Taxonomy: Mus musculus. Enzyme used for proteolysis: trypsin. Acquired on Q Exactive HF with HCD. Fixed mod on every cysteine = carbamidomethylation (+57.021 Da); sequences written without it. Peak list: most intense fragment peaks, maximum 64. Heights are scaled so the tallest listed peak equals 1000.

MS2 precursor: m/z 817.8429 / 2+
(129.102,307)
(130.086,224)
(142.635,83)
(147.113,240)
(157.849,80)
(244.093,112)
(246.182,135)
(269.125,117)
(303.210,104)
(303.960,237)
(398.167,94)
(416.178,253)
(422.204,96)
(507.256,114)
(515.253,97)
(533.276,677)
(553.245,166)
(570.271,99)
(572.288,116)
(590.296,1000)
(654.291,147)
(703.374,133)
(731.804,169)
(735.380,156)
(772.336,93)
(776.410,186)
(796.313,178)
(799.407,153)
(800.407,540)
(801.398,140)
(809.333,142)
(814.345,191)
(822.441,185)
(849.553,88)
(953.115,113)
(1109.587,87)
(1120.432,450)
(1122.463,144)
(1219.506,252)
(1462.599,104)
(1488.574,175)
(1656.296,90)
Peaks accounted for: 129.102 [y(1)-H2O] | 130.086 [y(1)-NH3] | 147.113 [y(1)] | 246.182 [y(2)] | 269.125 [b(3)-H2O] | 398.167 [b(4)-H2O] | 416.178 [b(4)] | 507.256 [y(4)] | 515.253 [b(5)] | 731.804 [y(13)^2] | 796.313 [b(8)] | 809.333 [prec-NH3^2] | 1120.432 [y(10)] | 1219.506 [y(11)] | 1462.599 [y(13)] | 1488.574 [b(14)]
Hits:
- ATNEVGSDTCACTVK + a sodium ion in place of a proton (+21.982 Da) (site open): 0.90
From protein: Titin (Ttn, A2ASS6)
Precursor neutral mass: 1633.671 Da